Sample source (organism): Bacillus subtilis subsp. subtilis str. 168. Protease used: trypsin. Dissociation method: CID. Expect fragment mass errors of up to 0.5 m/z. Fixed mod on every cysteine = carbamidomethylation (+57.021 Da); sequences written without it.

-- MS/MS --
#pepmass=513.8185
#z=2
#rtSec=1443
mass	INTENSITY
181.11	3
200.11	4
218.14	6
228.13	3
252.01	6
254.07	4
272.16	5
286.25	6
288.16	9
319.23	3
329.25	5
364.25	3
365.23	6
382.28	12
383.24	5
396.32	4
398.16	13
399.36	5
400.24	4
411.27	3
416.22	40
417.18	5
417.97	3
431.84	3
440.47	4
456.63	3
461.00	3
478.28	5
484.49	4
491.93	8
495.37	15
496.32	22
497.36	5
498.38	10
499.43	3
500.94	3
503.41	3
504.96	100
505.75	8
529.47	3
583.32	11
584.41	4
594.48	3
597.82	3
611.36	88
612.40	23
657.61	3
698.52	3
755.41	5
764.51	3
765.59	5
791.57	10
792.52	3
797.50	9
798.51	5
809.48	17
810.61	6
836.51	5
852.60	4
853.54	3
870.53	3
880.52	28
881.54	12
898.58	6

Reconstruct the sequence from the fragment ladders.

Neutral mass 1025.622 Da (precursor m/z 513.8185, 2+).

The y ions, taken from the C-terminus, build up from water plus a proton (19.018):
y2 218.14: +199.12 = possibly A + K/Q (order not shown)
y3 319.23: +101.09 = T
y4 416.22: +96.99 = P
y ion 755.41: +339.19 = a gap, left open
y ion 870.53: +115.12 = D
End of the y ladder to MH+: 156.10 = R

From the N-terminus, the b series, with one proton (1.007) as its origin:
b2 272.16: +271.15 = possibly D + R (order not shown)
b4 498.38: +226.22 = possibly E + P, or L/I + L/I (order not shown)
b5 611.36: +112.98 = L/I
b7 809.48: +198.12 = possibly P + T, or V + V (order not shown)
b8 880.52: +71.04 = A
Gap from the last b ion to MH+ - H2O: 128.10 = K/Q

Reading, N- to C-terminus: RD[226.22]LPTA(K/Q) (unresolved stretches are given as masses). Mass does not tell L from I, so L stands for either.

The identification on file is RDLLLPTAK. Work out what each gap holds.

LL weighs 226.168, for the gap of 226.22.
The peptide's calculated mass is 1025.623 Da.

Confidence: confident, 99%
Fragment assignments:
mz,ion
218.14,y2
254.07,b2-H2O
272.16,b2
319.23,y3
398.16,y4-H2O
399.36,y4-H2O iso1
416.22,y4
417.18,y4 iso1
498.38,b4
499.43,b4 iso1
504.96,prec-H2O++
611.36,b5
612.40,b5 iso1
755.41,y7
791.57,b7-H2O
809.48,b7
810.61,b7 iso1
870.53,y8
880.52,b8
881.54,b8 iso1